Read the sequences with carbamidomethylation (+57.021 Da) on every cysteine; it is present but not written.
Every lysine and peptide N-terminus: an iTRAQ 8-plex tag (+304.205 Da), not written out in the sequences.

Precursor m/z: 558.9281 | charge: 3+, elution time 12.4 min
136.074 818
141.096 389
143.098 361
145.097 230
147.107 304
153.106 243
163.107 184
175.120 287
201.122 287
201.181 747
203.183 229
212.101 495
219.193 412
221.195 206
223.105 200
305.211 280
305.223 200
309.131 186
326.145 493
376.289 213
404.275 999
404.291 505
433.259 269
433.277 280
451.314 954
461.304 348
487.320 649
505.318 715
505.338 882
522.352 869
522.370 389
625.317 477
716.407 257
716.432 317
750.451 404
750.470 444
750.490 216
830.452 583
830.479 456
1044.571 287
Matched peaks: 175.120: y1, 433.277: b1, 136.074: Imm-Y, 305.211: intact tag
Shortlist:
- QSSESYGYFM[Oxidation]R	0.60
- other	0.40
Observed mass: 1673.762 Da

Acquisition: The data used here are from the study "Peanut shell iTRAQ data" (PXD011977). Sample species: Arachis hypogaea. Sample details: run type: fraction series; material: shell; extract: high-pH reversed-phase peptide fraction; itraq channels: mixed treatment conditions. Proteolytic enzyme: trypsin. Measured on TripleTOF 5600.